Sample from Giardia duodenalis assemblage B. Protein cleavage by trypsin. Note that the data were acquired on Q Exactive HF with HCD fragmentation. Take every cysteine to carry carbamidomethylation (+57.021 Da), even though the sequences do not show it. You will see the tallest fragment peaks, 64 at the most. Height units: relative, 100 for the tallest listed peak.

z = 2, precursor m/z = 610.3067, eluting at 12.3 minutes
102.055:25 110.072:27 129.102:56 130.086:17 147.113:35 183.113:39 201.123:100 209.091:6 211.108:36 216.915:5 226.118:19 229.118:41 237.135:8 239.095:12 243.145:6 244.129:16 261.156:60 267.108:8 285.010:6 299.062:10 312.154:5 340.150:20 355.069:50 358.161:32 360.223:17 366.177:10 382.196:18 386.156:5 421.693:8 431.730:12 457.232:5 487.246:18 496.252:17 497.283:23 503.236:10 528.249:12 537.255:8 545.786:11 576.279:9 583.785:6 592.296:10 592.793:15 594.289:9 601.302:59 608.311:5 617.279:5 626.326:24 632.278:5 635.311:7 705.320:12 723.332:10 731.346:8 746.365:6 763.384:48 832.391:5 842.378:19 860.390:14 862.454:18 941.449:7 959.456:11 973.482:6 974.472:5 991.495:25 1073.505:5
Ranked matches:
* EVEVHEHVNK - 0.99
Mods: none
Molecular formula: C52H82N16O18
Share of listed intensity explained: 82%
Bonds covered: 9 of 9
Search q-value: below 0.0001
Species: Giardia duodenalis
Observed mass: 1218.599 Da
Stretches of unproven order: none
Ion assignments:
- 102.06: a1
- 110.07: imm(H)
- 129.10: y1-H2O
- 130.09: y1-NH3
- 147.11: y1
- 201.12: a2
- 211.11: b2-H2O
- 229.12: b2
- 237.14: int VH
- 243.15: y2-H2O
- 244.13: y2-NH3
- 261.16: y2
- 267.11: int HE
- 340.15: b3-H2O
- 358.16: b3
- 360.22: y3
- 366.18: int EVH
- 382.20: y6++
- 421.69: b7-H2O++
- 431.73: y7++
- 457.23: b4
- 487.25: y8-H2O++
- 496.25: y8++
- 497.28: y4
- 503.24: int VHEH
- 528.25: b9-H2O++
- 537.26: b9++
- 545.79: y9++
- 576.28: b5-H2O
- 594.29: b5
- 601.30: prec-H2O++
- 608.31: y5-H2O
- 626.33: y5
- 705.32: b6-H2O
- 723.33: b6
- 746.37: y6-NH3
- 763.38: y6
- 832.39: a7
- 842.38: b7-H2O
- 860.39: b7
- 862.45: y7
- 941.45: b8-H2O
- 959.46: b8
- 973.48: y8-H2O
- 974.47: y8-NH3
- 991.50: y8
- 1073.51: b9